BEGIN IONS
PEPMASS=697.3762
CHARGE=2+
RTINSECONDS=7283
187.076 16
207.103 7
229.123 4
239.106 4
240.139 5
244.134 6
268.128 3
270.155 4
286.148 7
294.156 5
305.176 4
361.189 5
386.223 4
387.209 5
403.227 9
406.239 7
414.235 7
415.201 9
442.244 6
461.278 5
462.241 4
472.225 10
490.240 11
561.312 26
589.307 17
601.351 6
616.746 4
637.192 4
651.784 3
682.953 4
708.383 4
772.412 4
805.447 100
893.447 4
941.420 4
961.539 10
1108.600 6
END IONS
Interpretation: EGVFGVPSLFWR
Estimated probability: 0.99
Modifications: none | Formula: C68H96N16O16 | Precursor mass error: +13.5 ppm | Cleavages seen: 7 of 11 | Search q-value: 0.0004 | Order not shown by the fragments: E1-G2, S8-F10, W11-R12
Annotation:
y2 +WR 361.189
y5 +SLF 708.383
y6 +P 805.447
y6^2 403.227
y8 +GV 961.539
y9 +F 1108.600
b2 +EG 187.076
b3 +V 286.148
b5 +FG 490.240
b6 +V 589.307
b3-18 268.128
b4-18 415.201
b5-18 472.225
a5 462.241
a6 561.312

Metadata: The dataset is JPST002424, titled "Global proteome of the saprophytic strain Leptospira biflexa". The study catalogues the global proteome of the saprophytic spirochete Leptospira biflexa serovar Patoc strain Patoc 1 (Paris). It compares the proteome with that of pathogenic Leptospira interrogans by orthology analysis. The runs are gel sections of SDS-PAGE lanes of L. biflexa protein samples. Conditions of this sample: organism: Leptospira biflexa; strain: serovar Patoc strain Patoc 1 (Paris); fraction: gel section 9. Protein cleavage by trypsin. Acquired on Q Exactive.